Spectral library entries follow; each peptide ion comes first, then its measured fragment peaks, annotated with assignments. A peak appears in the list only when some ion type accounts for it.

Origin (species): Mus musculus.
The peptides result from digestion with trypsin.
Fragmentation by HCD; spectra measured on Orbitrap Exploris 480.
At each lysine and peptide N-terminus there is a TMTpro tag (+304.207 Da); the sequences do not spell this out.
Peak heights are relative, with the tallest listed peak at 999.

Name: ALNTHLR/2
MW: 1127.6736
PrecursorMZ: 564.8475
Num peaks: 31
110.072 999 imm H
112.088 40 imm R-NH3
157.109 25 y1-H2O
158.093 131 y1-NH3
175.120 812 y1
271.178 71 y2-NH3
288.204 123 y2
305.215 100 tag ion
348.257 37 a1
352.199 80 int THL
353.158 101 int NTH
376.253 253 b1
407.251 123 y3-H2O
408.236 270 y3-NH3
412.243 28 b5-H2O++
421.247 78 b5++
425.263 197 y3
466.243 102 int LNTH
489.337 114 b2
509.284 131 y4-NH3
526.311 122 y4
556.334 70 prec-NH3++
603.382 336 b3
623.328 197 y5-NH3
676.436 81 a4
686.419 133 b4-H2O
704.429 469 b4
736.414 74 y6-NH3
753.439 103 y6
813.494 70 a5
841.489 85 b5
Assignment confidence: 99%

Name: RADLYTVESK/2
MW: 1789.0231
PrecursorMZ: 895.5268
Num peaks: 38
305.215 141 tag ion
451.321 146 y1
461.317 164 b1
504.360 41 a2
512.793 20 b6++
515.328 26 b2-NH3
532.355 55 b2
538.354 242 y2
626.849 39 b8++
630.356 204 b3-NH3
647.383 999 b3
667.398 151 y3
743.442 67 b4-NH3
760.467 84 b4
766.467 72 y4
867.515 73 y5
886.518 133 prec-H2O++
887.010 307 prec-NH3++
906.504 85 b5-NH3
923.531 66 b5
996.585 36 a6
1006.569 24 b6-H2O
1007.553 64 b6-NH3
1024.579 55 b6
1030.579 63 y6
1095.653 76 a7
1106.621 47 b7-NH3
1123.648 67 b7
1143.663 144 y7
1224.696 121 a8
1235.665 56 b8-NH3
1252.690 274 b8
1258.691 17 y8
1311.728 49 y9-H2O
1321.713 24 b9-H2O
1322.697 20 b9-NH3
1329.725 38 y9
1339.723 79 b9
Assignment confidence: 99%

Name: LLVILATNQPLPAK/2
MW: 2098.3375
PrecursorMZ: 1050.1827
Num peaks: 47
101.072 24 imm Q
141.103 10 int PA-CO
169.098 12 int PA
183.150 26 int PL-CO
185.129 10 int LA
211.145 23 int PL
213.161 11 int LV
216.099 14 int TN
226.119 19 int QP
227.176 12 int IL
243.109 24 int NQ
305.215 138 tag ion
326.245 19 int LVI
339.204 12 int QPL
344.157 19 int TNQ
390.304 106 a1
415.195 15 int ATNQ
418.299 365 b1
451.321 317 y1
503.389 37 a2
522.359 32 y2
531.385 441 b2
601.402 22 y3-H2O
602.458 56 a3
619.413 999 y3
630.454 633 b3
715.544 33 a4
732.497 46 y4
743.539 507 b4
828.627 19 a5
829.551 329 y5
856.623 292 b5
927.661 182 b6
940.582 65 y6-NH3
1010.698 41 b7-H2O
1028.708 52 b7
1071.652 28 y7
1114.758 11 a8
1124.741 16 b8-H2O
1142.752 40 b8
1172.701 41 y8
1243.739 39 y9
1253.786 20 b9-NH3
1270.809 74 b9
1356.820 23 y10
1469.908 11 y11
1480.948 11 b11
Assignment confidence: 99%

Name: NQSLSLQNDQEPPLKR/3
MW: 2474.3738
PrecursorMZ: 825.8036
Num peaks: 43
101.072 90 imm Q
112.088 53 imm R-NH3
158.093 55 y1-NH3
175.120 486 y1
243.110 50 int QN
305.215 243 tag ion
419.258 222 b1
449.297 91 y5-NH3++
457.810 677 y5++
519.323 60 a2
547.318 219 b2
577.848 67 y7-NH3++
586.362 210 y7++
607.424 51 y2
616.340 101 b3-H2O
634.351 291 b3
719.441 98 a4
729.425 53 b4-H2O
740.504 95 int PPLK
747.436 318 b4
800.536 60 y4-NH3
816.455 136 b5-H2O
817.563 113 y4
820.128 67 prec-NH3+++
834.468 312 b5
864.986 54 y12++
897.589 209 y5-NH3
914.615 999 y5
929.542 92 b6-H2O
947.552 122 b6
965.043 55 y14++
1043.658 90 y6
1075.614 112 b7
1154.691 70 y7-NH3
1171.717 162 y7
1286.745 92 y8
1304.683 121 b9
1400.786 137 y9
1511.823 53 y10-NH3
1528.847 94 y10
1561.786 107 b11
1641.930 53 y11
1728.966 108 y12
Assignment confidence: 99%